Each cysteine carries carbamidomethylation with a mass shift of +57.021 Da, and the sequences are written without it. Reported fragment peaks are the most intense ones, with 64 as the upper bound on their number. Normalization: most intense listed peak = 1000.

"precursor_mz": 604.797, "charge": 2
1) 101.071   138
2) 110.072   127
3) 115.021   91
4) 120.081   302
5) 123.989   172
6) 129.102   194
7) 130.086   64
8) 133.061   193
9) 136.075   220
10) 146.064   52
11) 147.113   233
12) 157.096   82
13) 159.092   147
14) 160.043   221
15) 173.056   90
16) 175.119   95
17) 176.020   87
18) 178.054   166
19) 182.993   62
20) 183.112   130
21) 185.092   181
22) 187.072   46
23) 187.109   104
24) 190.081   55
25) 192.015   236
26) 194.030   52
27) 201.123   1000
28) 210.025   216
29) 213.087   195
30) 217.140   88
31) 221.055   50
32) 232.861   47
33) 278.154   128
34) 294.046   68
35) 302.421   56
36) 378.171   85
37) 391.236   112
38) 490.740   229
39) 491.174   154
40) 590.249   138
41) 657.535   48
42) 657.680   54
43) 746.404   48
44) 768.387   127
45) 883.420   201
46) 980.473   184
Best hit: DIPDYDVLMK, 99%
Mods: none
Calculated mass: 1207.5795 Da
Backbone bonds with an ion: 6 of 9
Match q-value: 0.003
Measured neutral mass: 1207.579 Da
Peak identities:
1) 101.071   138 = unknown
2) 110.072   127 = unknown
3) 115.021   91 = unknown
4) 120.081   302 = unknown
5) 123.989   172 = unknown
6) 129.102   194 = y1-H2O
7) 130.086   64 = y1-NH3
8) 133.061   193 = unknown
9) 136.075   220 = imm Y
10) 146.064   52 = unknown
11) 147.113   233 = y1
12) 157.096   82 = unknown
13) 159.092   147 = unknown
14) 160.043   221 = unknown
15) 173.056   90 = unknown
16) 175.119   95 = unknown
17) 176.020   87 = unknown
18) 178.054   166 = unknown
19) 182.993   62 = unknown
20) 183.112   130 = unknown
21) 185.092   181 = unknown
22) 187.072   46 = unknown
23) 187.109   104 = unknown
24) 190.081   55 = unknown
25) 192.015   236 = unknown
26) 194.030   52 = unknown
27) 201.123   1000 = a2
28) 210.025   216 = unknown
29) 213.087   195 = unknown
30) 217.140   88 = unknown
31) 221.055   50 = unknown
32) 232.861   47 = unknown
33) 278.154   128 = y2
34) 294.046   68 = unknown
35) 302.421   56 = unknown
36) 378.171   85 = unknown
37) 391.236   112 = y3
38) 490.740   229 = y8++
39) 491.174   154 = internal PDYD
40) 590.249   138 = unknown
41) 657.535   48 = unknown
42) 657.680   54 = unknown
43) 746.404   48 = unknown
44) 768.387   127 = y6
45) 883.420   201 = y7
46) 980.473   184 = y8

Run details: The enzyme used for digestion was trypsin. What were the spectra measured on? Orbitrap Fusion. Peaks come from MaxQuant's processed lists, in which most multiply charged fragments are given as 1+.